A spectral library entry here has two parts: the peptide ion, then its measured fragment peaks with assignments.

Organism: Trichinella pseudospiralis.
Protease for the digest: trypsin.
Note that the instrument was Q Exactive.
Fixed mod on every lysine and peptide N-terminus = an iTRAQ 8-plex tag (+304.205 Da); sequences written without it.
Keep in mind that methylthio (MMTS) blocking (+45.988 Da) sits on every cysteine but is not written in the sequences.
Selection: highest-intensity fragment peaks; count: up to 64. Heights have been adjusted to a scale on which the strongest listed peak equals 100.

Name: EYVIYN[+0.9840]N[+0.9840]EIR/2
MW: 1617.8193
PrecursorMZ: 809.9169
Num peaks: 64
102.055 15 imm. E
110.071 46
129.102 11
136.075 67 imm. Y
139.086 23
141.093 46
143.100 50
145.099 33
145.110 25
147.109 42
149.116 21
156.076 10
157.096 14
158.092 15 y1-NH3
159.103 23
160.087 21
161.110 26
162.094 36
163.097 73
163.110 27
166.101 32
173.110 10
174.113 36
175.118 88 y1
187.089 13
188.109 10
194.124 20
201.182 100
203.183 69
205.189 35
219.193 59
221.194 34
223.199 20
245.075 11
259.093 11
271.175 11 y2-NH3
288.202 78 y2
304.223 11
305.208 39
323.220 22
390.297 13
392.180 10 internal IYN[+0.9840]
406.255 13 a1
417.243 53 y3
418.292 38
434.250 84 b1
451.313 52
519.319 16
532.271 51 y4
569.321 15 a2
597.311 34 b2
598.254 13
647.299 11 y5
669.331 13
696.380 37 b3
697.319 18
923.445 24 y7
1022.508 18 y8
1087.556 15 b6
1185.570 44 y9
1219.662 11
1313.738 11
1314.605 53 b8-NH3
1474.719 10
P(correct): 99%

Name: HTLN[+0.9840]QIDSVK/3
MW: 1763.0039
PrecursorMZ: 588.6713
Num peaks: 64
110.071 48 imm. H
129.065 9
130.049 5
133.061 14
141.093 19
143.102 20
145.100 24
147.076 23
147.109 35
159.102 5
187.143 16
188.109 5
197.129 5
198.087 7
201.176 43
203.183 42
215.139 6
216.097 6
219.189 29
221.194 36
221.636 54 b1(2+)
229.117 6 internal LN[+0.9840]
244.092 25
249.157 16
250.146 16
258.163 5
263.155 55 b2-H2O(2+)
272.160 57 b2(2+)
292.692 6
305.205 25
305.699 30
306.688 5
312.153 7
319.695 6 b3-H2O(2+)
328.702 16 b3(2+)
357.175 5 internal LN[+0.9840]Q
363.212 7
377.210 20 b4-H2O(2+)
386.216 51 b4(2+)
414.270 25 a1
436.247 24
441.737 5 b5-NH3(2+)
442.266 67 b1
450.245 54 b5(2+)
450.305 8
451.255 5
451.312 100 y1
483.783 6
499.287 19
525.299 24 b2-H2O
543.315 15 b2
550.377 22 y2
564.294 5 b7(2+)
564.798 7 b7(2+) M+1
637.408 41 y3
638.398 14 b3-H2O
656.396 21 b3
752.438 40 y4
771.416 24 b4
865.515 17 y5
899.484 24 b5
983.227 7
1267.103 5
1310.294 6
P(correct): 99%